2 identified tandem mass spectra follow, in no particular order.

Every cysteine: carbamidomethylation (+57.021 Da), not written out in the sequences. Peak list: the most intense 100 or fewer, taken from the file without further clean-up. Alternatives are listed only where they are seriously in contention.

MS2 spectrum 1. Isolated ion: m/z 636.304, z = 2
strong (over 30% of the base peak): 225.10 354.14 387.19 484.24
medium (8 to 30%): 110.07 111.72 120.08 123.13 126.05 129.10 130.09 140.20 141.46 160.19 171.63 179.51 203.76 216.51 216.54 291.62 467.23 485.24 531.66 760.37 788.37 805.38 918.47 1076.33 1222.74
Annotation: 387.19 y4+, 484.24 y5+ +P, 805.38 y8+ +PSH, 918.47 y9+ +L, 225.10 b2+ +SH, 354.14 b3+ +E, 467.23 b4+ +L, 788.37 b7+ +PSH, 760.37 a7+, 110.07 H immonium, 485.24 y5+ M+1
Candidate: SHELPSHPPPSS 90%
Intensity explained: 61%; Observed mass: 1270.593 Da

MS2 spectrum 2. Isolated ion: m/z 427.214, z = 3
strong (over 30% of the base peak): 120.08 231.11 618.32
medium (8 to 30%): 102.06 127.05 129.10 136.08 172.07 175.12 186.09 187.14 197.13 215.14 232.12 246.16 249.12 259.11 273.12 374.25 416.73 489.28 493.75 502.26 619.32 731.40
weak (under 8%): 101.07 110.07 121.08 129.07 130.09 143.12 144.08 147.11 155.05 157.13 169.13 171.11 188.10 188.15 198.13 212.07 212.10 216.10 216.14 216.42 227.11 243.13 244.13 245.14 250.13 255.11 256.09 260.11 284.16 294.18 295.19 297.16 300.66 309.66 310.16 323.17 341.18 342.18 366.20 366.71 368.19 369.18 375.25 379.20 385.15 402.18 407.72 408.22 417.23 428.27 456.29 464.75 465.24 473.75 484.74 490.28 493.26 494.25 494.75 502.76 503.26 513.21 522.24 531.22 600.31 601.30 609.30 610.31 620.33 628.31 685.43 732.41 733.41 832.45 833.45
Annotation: 175.12 y1+ +R, 246.16 y2+ +A, 374.25 y3+ +K, 489.28 y4+ +D, 245.14 y4++, 618.32 y5+ +E, 309.66 y5++, 731.40 y6+ +L, 366.20 y6++, 832.45 y7+ +T, 416.73 y7++, 473.75 y8++ +N, 502.26 y9++ +G, 600.31 y5-H2O+, 601.30 y5-NH3+, 300.66 y5-H2O++, 407.72 y7-H2O++, 464.75 y8-H2O++, 465.24 y8-NH3++, 493.26 y9-H2O++, 493.75 y9-NH3++, 259.11 b2-H2O+, 531.22 b5-H2O+, 102.06 a1+, 249.12 a2+, 144.08 int(GN-CO), 172.07 int(GN), 187.14 int(TL-CO), 188.10 int(NT-CO), 197.13 int(TL-H2O), 215.14 int(TL), 216.10 int(NT), 243.13 int(LE), 244.13 int(DK), 255.11 int(GNT-H2O), 273.12 int(GNT), 120.08 F immonium, 121.08 F immonium M+1, 188.15 int(TL-CO) M+1, 216.14 int(TL) M+1, 250.13 a2+ M+1, 260.11 b2-H2O+ M+1, 310.16 y5++ M+1, 366.71 y6++ M+1, 375.25 y3+ M+1, 408.22 y7-H2O++ M+1, 417.23 y7++ M+1, 490.28 y4+ M+1, 494.25 y9-NH3++ M+1, 494.75 y9-NH3++ M+2, 502.76 y9++ M+1, 503.26 y9++ M+2, 619.32 y5+ M+1, 620.33 y5+ M+2, 732.41 y6+ M+1, 733.41 y6+ M+2
Candidate: EFGNTLEDKAR 99%
Intensity explained: 65%; Observed mass: 1278.620 Da

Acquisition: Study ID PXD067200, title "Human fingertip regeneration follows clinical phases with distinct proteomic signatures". In terms of species, the sample is from Homo sapiens. Sample conditions: material: wound fluid; clinical group: fingertip amputation wound; treatment: silicone finger cap. Digested with trypsin. Acquired on Q Exactive HF.